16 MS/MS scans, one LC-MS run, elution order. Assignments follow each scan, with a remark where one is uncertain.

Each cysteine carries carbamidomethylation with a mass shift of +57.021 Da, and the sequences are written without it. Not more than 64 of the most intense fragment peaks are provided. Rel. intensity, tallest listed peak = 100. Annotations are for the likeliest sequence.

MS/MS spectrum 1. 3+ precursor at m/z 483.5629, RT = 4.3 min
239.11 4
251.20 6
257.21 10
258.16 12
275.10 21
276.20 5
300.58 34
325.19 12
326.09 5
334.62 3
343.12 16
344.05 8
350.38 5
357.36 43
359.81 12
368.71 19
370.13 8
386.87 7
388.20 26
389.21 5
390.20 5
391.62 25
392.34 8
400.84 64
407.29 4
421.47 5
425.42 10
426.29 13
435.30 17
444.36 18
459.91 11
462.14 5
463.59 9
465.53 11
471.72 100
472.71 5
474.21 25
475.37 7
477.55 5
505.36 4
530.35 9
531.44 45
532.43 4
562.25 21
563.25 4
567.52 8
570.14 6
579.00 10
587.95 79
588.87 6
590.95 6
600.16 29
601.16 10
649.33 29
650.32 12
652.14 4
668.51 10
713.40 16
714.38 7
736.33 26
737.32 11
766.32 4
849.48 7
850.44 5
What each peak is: 275.10: y2, 505.36: y4, 562.25: y5, 649.33: y6, 325.19: y6(2+), 736.33: y7, 368.71: y7(2+), 849.48: y8, 425.42: y8(2+), 531.44: y10(2+), 668.51: y12(2+), 251.20: b2, 388.20: b3, 300.58: b5(2+), 713.40: b6, 357.36: b6(2+), 400.84: b7(2+), 444.36: b8(2+), 530.35: b10(2+), 587.95: b11(2+), 257.21: y2-18, 258.16: y2-17, 359.81: y7-18(2+), 579.00: b11-18(2+), 435.30: b8-18(2+) or b12(3+), 600.16: b5 or y11(2+), 389.21: b3+i, 563.25: y5+i, 650.32: y6+i, 714.38: b6+i, 737.32: y7+i, 850.44: y8+i
Suggested sequence: LHHPDISSGDDQK
Assignment confidence: secure, 99%

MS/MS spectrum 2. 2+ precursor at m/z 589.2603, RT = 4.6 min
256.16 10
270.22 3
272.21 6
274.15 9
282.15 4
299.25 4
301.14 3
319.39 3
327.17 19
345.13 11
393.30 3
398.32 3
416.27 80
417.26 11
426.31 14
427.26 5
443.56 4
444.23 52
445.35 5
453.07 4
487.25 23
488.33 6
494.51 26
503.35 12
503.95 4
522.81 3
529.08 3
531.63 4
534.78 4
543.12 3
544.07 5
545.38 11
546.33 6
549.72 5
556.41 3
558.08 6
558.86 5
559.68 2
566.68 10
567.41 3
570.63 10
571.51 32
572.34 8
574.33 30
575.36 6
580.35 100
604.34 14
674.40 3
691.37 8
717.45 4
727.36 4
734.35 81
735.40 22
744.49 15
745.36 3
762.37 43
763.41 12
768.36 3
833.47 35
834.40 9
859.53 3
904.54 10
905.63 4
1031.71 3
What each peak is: 416.27: y4, 487.25: y5, 574.33: y6, 734.35: y7, 833.47: y8, 904.54: y9, 503.35: y10(2+), 274.15: b3, 345.13: b4, 444.23: b5, 604.34: b6, 691.37: b7, 762.37: b8, 859.53: b9, 301.14: y3-18, 398.32: y4-18, 556.41: y6-18, 494.51: y10-18(2+), 256.16: b3-18, 327.17: b4-18, 426.31: b5-18, 580.35: parent-18(2+), 445.35: b5+i, 488.33: y5+i, 575.36: y6+i, 735.40: y7+i, 763.41: b8+i, 834.40: y8+i, 905.63: y9+i
Suggested sequence: GDTAVCSAPGDK
Assignment confidence: secure, 99%

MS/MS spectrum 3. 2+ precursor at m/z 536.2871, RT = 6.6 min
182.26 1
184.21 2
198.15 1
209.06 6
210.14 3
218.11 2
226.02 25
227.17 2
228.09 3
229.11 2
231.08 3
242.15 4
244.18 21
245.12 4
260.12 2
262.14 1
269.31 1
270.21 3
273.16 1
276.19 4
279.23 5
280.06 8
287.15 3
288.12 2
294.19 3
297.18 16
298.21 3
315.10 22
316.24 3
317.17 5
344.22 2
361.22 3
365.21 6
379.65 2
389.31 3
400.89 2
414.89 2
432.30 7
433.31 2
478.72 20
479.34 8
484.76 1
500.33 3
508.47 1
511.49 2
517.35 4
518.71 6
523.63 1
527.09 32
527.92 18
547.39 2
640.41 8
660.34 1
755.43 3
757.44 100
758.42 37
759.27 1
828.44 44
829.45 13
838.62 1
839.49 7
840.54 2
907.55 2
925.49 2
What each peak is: 317.17: y3, 432.30: y4, 547.39: y5, 757.44: y7, 828.44: y8, 414.89: y8(2+), 478.72: y9(2+), 244.18: b2, 315.10: b3, 640.41: b6, 755.43: b7, 925.49: b9, 226.02: b2-18, 297.18: b3-18, 907.55: b9-18, 287.15: a3, 527.09: parent-18(2+), 433.31: y4+i, 758.42: y7+i, 829.45: y8+i
Suggested sequence: DKAPIDDAVK
Assignment confidence: secure, 99%

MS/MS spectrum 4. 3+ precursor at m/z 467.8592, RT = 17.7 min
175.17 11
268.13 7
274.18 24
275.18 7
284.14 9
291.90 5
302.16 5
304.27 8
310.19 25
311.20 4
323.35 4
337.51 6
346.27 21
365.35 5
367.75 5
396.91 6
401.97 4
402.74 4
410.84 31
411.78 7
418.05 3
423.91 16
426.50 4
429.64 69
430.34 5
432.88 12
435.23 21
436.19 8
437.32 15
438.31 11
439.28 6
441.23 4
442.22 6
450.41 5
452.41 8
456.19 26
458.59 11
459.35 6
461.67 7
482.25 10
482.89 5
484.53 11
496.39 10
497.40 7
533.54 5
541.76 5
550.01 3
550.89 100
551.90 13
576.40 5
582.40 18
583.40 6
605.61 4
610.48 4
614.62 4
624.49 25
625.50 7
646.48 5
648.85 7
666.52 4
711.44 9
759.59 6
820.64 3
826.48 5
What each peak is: 175.17: y1, 304.27: y2, 435.23: y3, 582.40: y4, 711.44: y5, 826.48: y6, 482.25: y7(2+), 550.89: y8(2+), 429.64: y9(3+), 302.16: b2, 576.40: b4, 346.27: b5(2+), 410.84: b6(2+), 484.53: b7(2+), 284.14: b2-18, 274.18: a2, 436.19: y3+i, 583.40: y4+i
Suggested sequence: DWHHDEFMER
Assignment confidence: secure, 99%

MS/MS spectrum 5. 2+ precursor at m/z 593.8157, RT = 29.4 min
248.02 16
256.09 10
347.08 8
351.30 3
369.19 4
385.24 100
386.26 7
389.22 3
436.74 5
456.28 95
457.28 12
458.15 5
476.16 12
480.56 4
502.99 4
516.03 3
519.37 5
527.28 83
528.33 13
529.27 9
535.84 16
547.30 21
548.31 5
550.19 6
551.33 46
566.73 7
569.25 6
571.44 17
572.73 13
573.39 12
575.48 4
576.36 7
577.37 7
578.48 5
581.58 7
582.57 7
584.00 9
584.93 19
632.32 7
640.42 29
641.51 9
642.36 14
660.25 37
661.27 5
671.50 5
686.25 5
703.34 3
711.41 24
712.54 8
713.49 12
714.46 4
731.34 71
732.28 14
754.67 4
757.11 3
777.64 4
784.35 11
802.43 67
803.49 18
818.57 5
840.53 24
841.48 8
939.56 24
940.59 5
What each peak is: 385.24: y3, 456.28: y4, 527.28: y5, 640.42: y6, 711.41: y7, 840.53: y8, 939.56: y9, 248.02: b2, 347.08: b3, 476.16: b4, 547.30: b5, 660.25: b6, 731.34: b7, 802.43: b8, 642.36: b6-18, 784.35: b8-18, 632.32: a6, 703.34: a7, 584.93: parent-18(2+), 386.26: y3+i, 457.28: y4+i, 528.33: y5+i, 548.31: b5+i, 641.51: y6+i, 661.27: b6+i, 712.54: y7+i, 732.28: b7+i, 803.49: b8+i, 841.48: y8+i, 940.59: y9+i
Suggested sequence: SCVEALAAPLR
Assignment confidence: secure, 99%

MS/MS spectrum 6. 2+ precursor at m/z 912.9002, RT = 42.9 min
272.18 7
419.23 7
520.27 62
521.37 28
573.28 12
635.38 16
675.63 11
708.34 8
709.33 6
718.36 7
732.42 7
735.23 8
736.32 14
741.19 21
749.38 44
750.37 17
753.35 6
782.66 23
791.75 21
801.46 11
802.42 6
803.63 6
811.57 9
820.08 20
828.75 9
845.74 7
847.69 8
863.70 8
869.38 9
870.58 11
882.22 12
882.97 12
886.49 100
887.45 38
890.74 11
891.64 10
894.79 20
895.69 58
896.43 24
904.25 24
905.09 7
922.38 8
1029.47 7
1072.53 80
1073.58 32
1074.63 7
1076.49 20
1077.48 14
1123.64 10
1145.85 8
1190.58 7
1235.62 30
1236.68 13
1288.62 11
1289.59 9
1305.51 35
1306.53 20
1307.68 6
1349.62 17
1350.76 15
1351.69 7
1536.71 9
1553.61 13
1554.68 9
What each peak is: 272.18: y2, 419.23: y3, 520.27: y4, 635.38: y5, 749.38: y6, 886.49: y7, 1072.53: y8, 1235.62: y9, 1349.62: y10, 675.63: y10(2+), 741.19: y11(2+), 820.08: y13(2+), 753.35: b6, 1076.49: b8, 1190.58: b9, 1305.51: b10, 1553.61: b12, 869.38: y7-17, 573.28: b5-17, 735.23: b6-18, 736.32: b6-17, 922.38: b7-17, 1536.71: b12-17, 904.25: parent-18(2+), 521.37: y4+i, 750.37: y6+i, 887.45: y7+i, 1073.58: y8+i, 1077.48: b8+i, 1236.68: y9+i, 1306.53: b10+i, 1350.76: y10+i, 1554.68: b12+i
Suggested sequence: WGTMNYWHNDTFPR
Assignment confidence: secure, 99%

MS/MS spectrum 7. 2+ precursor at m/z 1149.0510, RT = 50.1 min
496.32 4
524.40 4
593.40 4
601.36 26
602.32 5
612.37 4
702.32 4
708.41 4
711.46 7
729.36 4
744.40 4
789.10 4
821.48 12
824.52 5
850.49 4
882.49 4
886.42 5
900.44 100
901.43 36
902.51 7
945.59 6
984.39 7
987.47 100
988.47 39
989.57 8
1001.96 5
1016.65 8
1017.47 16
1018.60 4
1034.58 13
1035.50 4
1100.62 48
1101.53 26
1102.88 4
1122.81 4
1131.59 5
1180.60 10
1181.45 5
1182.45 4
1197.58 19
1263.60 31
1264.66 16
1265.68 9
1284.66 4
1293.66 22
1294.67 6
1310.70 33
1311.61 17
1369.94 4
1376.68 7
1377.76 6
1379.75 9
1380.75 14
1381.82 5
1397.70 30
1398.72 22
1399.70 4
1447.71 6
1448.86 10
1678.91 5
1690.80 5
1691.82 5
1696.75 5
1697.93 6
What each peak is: 601.36: y5, 702.32: y6, 900.44: y8, 987.47: y9, 1100.62: y10, 1263.60: y11, 1376.68: y12, 1447.71: y13, 1690.80: y15, 850.49: b7, 1034.58: b9, 1197.58: b10, 1310.70: b11, 1397.70: b12, 1696.75: b15, 882.49: y8-18, 1016.65: b9-18, 1017.47: b9-17, 1180.60: b10-17, 1293.66: b11-17, 1379.75: b12-18, 1380.75: b12-17, 1678.91: b15-18, 602.32: y5+i, 901.43: y8+i, 988.47: y9+i, 1018.60: b9-17+i, 1035.50: b9+i, 1101.53: y10+i, 1181.45: b10-17+i, 1264.66: y11+i, 1294.67: b11-17+i, 1311.61: b11+i, 1377.76: y12+i, 1381.82: b12-17+i, 1398.72: b12+i, 1691.82: y15+i, 1697.93: b15+i
Suggested sequence: NYLSEQDALYLSPTTPEEAR
Assignment confidence: probable, 90%

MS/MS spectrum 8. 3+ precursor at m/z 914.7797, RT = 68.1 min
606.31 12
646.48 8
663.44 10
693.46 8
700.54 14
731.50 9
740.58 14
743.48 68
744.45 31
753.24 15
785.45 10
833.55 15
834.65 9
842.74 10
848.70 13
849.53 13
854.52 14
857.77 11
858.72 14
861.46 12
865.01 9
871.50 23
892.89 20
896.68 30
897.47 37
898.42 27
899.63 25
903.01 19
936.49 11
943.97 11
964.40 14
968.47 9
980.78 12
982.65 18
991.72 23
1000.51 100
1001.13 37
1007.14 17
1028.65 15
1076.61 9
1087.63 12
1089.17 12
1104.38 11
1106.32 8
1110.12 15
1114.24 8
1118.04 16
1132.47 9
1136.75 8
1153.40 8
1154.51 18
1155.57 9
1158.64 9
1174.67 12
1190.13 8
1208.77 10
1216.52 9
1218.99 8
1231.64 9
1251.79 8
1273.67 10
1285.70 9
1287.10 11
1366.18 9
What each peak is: 646.48: y5, 743.48: y6, 871.50: y7, 1000.51: y8, 1087.63: y9, 1174.67: y10, 753.24: b7, 936.49: b17(2+), 744.45: y6+i
Suggested sequence: QLGMDHALEEALM(ox)LSSEQPPLNFR
Assignment confidence: uncertain, 60%
Alternative assignments: QLGM(ox)DHALEEALMLSSEQPPLNFR (outside chance, 30%)

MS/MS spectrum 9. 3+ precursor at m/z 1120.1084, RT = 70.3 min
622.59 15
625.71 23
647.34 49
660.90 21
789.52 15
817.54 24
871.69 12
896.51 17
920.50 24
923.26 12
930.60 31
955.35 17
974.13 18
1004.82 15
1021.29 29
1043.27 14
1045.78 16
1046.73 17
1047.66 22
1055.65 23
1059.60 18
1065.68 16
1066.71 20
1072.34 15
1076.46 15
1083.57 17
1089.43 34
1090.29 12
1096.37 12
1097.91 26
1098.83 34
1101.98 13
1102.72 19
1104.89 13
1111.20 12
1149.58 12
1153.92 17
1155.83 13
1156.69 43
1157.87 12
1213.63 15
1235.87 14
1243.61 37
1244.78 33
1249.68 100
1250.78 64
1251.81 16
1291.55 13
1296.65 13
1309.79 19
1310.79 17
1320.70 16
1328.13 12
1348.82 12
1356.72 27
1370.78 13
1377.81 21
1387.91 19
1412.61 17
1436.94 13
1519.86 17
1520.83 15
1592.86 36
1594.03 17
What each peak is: 789.52: y7, 920.50: y8, 1249.68: y11, 1320.70: y12, 660.90: y12(2+), 974.13: y17(2+), 1047.66: y18(2+), 1235.87: y21(2+), 1412.61: b12, 1055.65: b18(2+), 1592.86: b28(2+), 1250.78: y11+i
Suggested sequence: IDDLDDNSCCGFCGYDMAPMTMTEAEALR
Assignment confidence: probable, 90%

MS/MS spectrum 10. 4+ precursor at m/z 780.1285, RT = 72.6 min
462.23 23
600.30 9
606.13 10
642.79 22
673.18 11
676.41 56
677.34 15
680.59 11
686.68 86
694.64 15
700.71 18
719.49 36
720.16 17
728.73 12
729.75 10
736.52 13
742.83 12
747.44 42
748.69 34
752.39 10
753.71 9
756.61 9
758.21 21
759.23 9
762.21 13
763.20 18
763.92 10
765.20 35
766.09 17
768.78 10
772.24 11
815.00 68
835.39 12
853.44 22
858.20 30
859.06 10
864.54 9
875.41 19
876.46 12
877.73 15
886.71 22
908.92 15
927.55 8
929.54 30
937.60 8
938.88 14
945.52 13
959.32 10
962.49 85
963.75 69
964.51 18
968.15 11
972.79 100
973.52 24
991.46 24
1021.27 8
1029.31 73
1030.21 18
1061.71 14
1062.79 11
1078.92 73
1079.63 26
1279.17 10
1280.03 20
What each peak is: 462.23: y4, 676.41: y6, 747.44: y7, 875.41: y8, 962.49: y9, 858.20: b14(2+), 972.79: b16(2+), 1029.31: b17(2+), 1078.92: b18(2+), 1279.17: b22(2+), 908.92: b15(2+) or y23(3+), 677.34: y6+i, 876.46: y8+i
Suggested sequence: SPPLYMYFRDEFPATQLVSQADVEDAK
Assignment confidence: probable, 90%

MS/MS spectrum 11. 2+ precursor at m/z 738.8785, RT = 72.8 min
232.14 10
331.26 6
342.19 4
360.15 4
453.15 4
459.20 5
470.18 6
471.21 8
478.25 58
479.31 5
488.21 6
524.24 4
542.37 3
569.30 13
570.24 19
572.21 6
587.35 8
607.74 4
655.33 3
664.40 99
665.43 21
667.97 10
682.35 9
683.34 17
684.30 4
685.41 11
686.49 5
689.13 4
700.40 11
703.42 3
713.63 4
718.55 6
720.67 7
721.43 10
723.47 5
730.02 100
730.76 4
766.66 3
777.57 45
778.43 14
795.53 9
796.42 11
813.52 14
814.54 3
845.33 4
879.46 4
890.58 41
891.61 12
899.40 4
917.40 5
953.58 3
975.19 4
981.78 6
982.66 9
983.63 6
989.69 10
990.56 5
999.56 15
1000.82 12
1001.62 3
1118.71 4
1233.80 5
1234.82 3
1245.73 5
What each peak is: 232.14: y2, 478.25: y4, 664.40: y5, 777.57: y6, 890.58: y7, 989.69: y8, 1118.71: y9, 1233.80: y10, 488.21: b4, 587.35: b5, 700.40: b6, 813.52: b7, 999.56: b8, 1245.73: b10, 342.19: b3-17, 470.18: b4-18, 471.21: b4-17, 569.30: b5-18, 570.24: b5-17, 682.35: b6-18, 683.34: b6-17, 795.53: b7-18, 796.42: b7-17, 730.02: parent-18(2+), 479.31: y4+i, 665.43: y5+i, 684.30: b6-17+i, 778.43: y6+i, 814.54: b7+i, 891.61: y7+i, 990.56: y8+i, 1234.82: y10+i
Suggested sequence: QDDEVLIWFVGR
Assignment confidence: secure, 99%

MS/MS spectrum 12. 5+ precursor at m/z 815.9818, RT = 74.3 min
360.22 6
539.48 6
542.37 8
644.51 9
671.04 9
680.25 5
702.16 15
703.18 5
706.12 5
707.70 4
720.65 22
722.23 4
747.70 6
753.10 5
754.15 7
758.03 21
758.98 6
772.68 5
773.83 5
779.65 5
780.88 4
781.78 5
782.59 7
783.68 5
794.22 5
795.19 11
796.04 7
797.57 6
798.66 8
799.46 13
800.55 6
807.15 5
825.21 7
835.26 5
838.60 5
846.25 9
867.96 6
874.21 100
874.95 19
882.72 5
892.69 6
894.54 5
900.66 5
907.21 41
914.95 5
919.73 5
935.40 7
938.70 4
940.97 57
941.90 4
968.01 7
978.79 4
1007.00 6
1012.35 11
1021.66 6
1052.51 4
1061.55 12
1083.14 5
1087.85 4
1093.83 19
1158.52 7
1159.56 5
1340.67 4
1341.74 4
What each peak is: 539.48: y5, 782.59: y8, 938.70: y18(2+), 874.21: y24(3+), 907.21: y25(3+), 940.97: y26(3+), 799.46: b7, 1158.52: b10, 1340.67: b12-18, 800.55: b7+i, 1159.56: b10+i
Suggested sequence: YMADCSAPFDVTVFSLMQHPSLNPIEVEDGSVPHSAK
Assignment confidence: probable, 90%

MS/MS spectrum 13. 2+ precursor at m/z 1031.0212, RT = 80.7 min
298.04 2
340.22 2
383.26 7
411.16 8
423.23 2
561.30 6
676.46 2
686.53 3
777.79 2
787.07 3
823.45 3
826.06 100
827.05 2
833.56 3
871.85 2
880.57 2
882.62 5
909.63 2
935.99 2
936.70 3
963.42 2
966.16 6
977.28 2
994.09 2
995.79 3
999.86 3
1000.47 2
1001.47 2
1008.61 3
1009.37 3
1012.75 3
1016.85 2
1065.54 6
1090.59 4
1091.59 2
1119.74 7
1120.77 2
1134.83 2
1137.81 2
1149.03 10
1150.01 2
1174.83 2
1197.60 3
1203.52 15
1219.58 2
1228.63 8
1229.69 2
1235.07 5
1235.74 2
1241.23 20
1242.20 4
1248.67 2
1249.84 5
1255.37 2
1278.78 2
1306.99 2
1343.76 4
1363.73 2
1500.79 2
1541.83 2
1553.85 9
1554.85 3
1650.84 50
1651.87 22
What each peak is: 561.30: y4, 676.46: y5, 823.45: y6, 936.70: y7, 1065.54: y8, 1228.63: y9, 1343.76: y10, 1553.85: y12, 1650.84: y13, 826.06: y13(2+), 882.62: y14(2+), 298.04: b3, 411.16: b4, 833.56: b8, 1500.79: b13, 383.26: a4, 1229.69: y9+i, 1554.85: y12+i, 1651.87: y13+i
Suggested sequence: APEIPPIDYEIFDLCLR
Assignment confidence: secure, 99%

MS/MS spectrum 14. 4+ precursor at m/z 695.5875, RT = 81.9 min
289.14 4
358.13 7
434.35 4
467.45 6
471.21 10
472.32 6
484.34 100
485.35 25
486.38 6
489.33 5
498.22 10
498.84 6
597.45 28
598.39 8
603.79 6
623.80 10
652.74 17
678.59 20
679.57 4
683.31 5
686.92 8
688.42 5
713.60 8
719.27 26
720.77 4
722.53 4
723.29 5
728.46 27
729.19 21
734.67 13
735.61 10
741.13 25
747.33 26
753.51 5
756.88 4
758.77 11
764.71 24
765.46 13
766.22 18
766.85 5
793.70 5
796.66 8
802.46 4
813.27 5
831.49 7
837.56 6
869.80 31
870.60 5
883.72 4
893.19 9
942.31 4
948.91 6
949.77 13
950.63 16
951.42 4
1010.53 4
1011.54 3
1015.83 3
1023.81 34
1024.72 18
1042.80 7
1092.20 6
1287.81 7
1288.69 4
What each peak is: 484.34: y4, 597.45: y5, 734.67: y6, 678.59: y11(2+), 747.33: y12(2+), 796.66: y13(2+), 948.91: y16(2+), 741.13: y19(3+), 764.71: y20(3+), 869.80: y23(3+), 289.14: b2, 489.33: b4, 893.19: b16(2+), 1023.81: b18(2+), 1092.20: b19(2+), 728.46: b19(3+), 358.13: b3-18, 471.21: b4-18, 766.22: b20(3+) or b7-18, 485.35: y4+i
Suggested sequence: (ac)-MDSLAHSVSSMVHCAENFHIPLVR
Assignment confidence: probable, 90%

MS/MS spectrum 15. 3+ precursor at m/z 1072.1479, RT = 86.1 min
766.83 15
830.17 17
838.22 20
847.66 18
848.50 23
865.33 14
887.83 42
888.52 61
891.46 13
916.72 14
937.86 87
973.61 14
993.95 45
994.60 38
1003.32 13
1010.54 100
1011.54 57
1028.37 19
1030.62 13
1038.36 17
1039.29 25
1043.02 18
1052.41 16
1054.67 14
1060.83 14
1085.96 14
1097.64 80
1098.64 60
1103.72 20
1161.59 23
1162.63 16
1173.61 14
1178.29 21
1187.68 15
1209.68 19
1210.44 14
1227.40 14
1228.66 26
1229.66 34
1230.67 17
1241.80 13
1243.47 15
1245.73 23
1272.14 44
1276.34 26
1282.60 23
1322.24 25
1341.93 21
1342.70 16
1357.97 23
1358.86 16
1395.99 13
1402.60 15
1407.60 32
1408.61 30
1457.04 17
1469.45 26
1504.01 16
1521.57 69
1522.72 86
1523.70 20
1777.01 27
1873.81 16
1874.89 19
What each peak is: 1010.54: y9, 1097.64: y10, 1228.66: y11, 1341.93: y12, 847.66: y16(2+), 916.72: y24(3+), 1161.59: b9, 1407.60: b11, 1521.57: b12, 887.83: b15(2+), 1873.81: b16, 937.86: b16(2+), 993.95: b17(2+), 1395.99: b25(2+), 1469.45: b26(2+), 1011.54: y9+i, 1098.64: y10+i, 1162.63: b9+i, 1408.61: b11+i, 1874.89: b16+i
Suggested sequence: (pyro)-QWAVRDDFCDMNPGVVIMSPSMQAAFMK
Assignment confidence: probable, 90%

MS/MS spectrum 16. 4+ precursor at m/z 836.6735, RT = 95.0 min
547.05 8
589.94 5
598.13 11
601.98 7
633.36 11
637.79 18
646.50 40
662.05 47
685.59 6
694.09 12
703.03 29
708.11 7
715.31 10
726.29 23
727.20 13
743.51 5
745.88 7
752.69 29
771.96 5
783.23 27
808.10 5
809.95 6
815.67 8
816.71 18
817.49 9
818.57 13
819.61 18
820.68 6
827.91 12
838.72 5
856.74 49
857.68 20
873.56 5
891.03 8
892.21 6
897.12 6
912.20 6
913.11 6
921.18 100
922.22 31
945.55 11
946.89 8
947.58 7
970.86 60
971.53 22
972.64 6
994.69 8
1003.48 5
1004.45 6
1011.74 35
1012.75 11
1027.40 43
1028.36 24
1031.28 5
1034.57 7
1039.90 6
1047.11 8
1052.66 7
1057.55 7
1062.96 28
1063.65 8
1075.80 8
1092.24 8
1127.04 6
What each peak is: 633.36: y11(2+), 662.05: y12(2+), 856.74: y15(2+), 921.18: y16(2+), 970.86: y17(2+), 1027.40: y18(2+), 1062.96: y19(2+), 715.31: b7, 945.55: b9, 646.50: b12(2+), 752.69: b14(2+), 1011.74: b18(2+), 703.03: b13(2+) or y19-18(3+)
Suggested sequence: DLASRGDTEFQALVEFIEGASYDQLISGRR
Assignment confidence: probable, 90%

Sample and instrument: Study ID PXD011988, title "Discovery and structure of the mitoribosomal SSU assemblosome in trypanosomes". Origin (species): Trypanosoma brucei brucei TREU927. Experimental condition: strain: TREU927; material: affinity-purified mitoribosomal small subunit assembly intermediate. Enzyme used for proteolysis: trypsin. The experiment used LTQ Orbitrap Elite as its mass spectrometer. Fragments were measured at unit resolution, so match them within 0.5 m/z.